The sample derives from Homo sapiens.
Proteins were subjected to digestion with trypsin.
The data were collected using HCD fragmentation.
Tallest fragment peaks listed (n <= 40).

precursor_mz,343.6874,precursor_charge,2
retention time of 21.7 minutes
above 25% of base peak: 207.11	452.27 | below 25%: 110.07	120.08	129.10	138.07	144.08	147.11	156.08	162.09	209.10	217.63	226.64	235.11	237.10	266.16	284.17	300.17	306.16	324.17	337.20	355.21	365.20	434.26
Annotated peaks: 207.11 -> a2, 452.27 -> y4, 284.17 -> y2, 306.16 -> int. PAH, 110.07 -> immonium H, 120.08 -> immonium F, 266.16 -> y2-H2O, 226.64 -> y4^2, 434.26 -> y4-H2O, 235.11 -> b2, 355.21 -> y3, 209.10 -> int. AH, 129.10 -> y1-H2O, 147.11 -> y1, 337.20 -> y3-H2O, 300.17 -> y5^2
Best match: SFPAHK (0.99)
Formula: C32H47N9O8; Error: +8.0 ppm; Share of listed intensity explained: 89%; Backbone bonds with an ion: 5 of 5; Protein match: Zinc finger and BTB domain-containing protein 39 (ZBTB39, O15060); Residues: 40-45; Protein's organism: Homo sapiens; Precursor neutral mass: 685.360 Da